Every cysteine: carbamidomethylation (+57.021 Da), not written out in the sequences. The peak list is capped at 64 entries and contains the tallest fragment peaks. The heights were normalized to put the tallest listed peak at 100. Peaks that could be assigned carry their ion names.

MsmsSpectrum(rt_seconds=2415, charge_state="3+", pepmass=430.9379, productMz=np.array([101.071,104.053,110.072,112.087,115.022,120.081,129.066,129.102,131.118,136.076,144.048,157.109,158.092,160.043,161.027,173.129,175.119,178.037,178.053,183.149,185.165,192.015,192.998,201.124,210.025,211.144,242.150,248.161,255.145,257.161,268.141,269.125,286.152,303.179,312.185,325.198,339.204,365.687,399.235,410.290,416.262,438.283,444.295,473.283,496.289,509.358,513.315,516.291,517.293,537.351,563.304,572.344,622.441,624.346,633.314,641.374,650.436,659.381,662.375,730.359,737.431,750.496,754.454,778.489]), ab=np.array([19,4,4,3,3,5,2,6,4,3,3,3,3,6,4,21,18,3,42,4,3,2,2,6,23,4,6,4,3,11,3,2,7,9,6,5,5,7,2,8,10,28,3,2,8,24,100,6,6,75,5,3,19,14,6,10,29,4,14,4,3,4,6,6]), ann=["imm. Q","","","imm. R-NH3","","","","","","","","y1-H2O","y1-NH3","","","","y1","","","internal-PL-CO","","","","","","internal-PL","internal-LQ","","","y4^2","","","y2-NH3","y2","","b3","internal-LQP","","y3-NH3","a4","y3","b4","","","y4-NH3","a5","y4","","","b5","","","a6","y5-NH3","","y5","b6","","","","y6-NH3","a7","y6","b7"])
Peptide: RPALVLQPLQR (confidence 99%)
Molecular formula: C58H103N19O14 | Theoretical neutral mass: 1289.7932 Da | Bond coverage: 8 of 10 | Measured neutral mass: 1289.792 Da | Order taken from the database: R1-A3

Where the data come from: For digestion, trypsin was used. How were the spectra acquired? On Q Exactive, using HCD.